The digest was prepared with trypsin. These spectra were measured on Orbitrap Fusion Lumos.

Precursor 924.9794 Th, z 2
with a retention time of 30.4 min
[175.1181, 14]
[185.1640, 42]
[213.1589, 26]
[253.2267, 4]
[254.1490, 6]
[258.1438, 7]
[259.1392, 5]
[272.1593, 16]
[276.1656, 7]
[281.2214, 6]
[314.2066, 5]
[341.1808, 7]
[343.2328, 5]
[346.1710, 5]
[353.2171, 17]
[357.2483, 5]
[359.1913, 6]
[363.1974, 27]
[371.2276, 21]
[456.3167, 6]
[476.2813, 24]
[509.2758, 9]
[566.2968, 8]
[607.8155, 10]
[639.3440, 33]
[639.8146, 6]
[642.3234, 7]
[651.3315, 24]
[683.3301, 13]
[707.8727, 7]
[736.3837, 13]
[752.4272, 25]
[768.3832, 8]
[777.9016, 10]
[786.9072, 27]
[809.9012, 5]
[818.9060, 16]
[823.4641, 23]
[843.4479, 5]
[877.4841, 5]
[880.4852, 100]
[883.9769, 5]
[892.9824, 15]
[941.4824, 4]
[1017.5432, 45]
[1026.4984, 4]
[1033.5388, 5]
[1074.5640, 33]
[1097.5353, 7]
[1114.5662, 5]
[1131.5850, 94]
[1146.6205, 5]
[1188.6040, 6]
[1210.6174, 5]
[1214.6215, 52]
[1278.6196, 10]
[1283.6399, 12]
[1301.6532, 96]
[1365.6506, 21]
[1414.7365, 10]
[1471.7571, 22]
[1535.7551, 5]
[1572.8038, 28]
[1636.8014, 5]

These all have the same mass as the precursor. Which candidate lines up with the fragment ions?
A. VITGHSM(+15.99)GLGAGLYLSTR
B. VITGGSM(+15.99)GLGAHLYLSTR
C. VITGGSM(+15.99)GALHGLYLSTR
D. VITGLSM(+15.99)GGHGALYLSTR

D fits best. The b and y ions that match come to 16 for A, 17 for B, 15 for C and 27 for D.

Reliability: 0.99
Fragment matches:
880.4852	y8+
1301.6532	y13-CH4SO+
1131.5850	y11+
1214.6215	y12-CH4SO+
1017.5432	y9+
185.1640	a2+
639.3440	y5+
1074.5640	y10+
1572.8038	y16-CH4SO+
363.1974	y3+
786.9072	y16-CH4SO++
213.1589	b2+
752.4272	y6+
651.3315	y13-CH4SO++
476.2813	y4+
823.4641	y7+
1471.7571	y15-CH4SO+
371.2276	b4+
1365.6506	y13+
353.2171	b4-H2O+
272.1593	ITG internal
818.9060	y16++
892.9824	parent-CH4SO++
175.1181	y1+
683.3301	y13++
736.3837	y15-CH4SO++
607.8155	y12-CH4SO++
1414.7365	y14-CH4SO+
1278.6196	y12+
509.2758	y9++
768.3832	y15++
566.2968	y11++
258.1438	GLS internal
1097.5353	b12+
276.1656	y2+
254.1490	ITG-H2O internal
639.8146	y12++
359.1913	TGLS internal
1210.6174	b13+
1114.5662	y11-NH3+
314.2066	b3+
1636.8014	y16+
343.2328	a4+
1033.5388	b12-CH4SO+
346.1710	y3-NH3+
809.9012	y16-H2O++
1146.6205	b13-CH4SO+
1535.7551	y15+
259.1392	y2-NH3+
1026.4984	b11+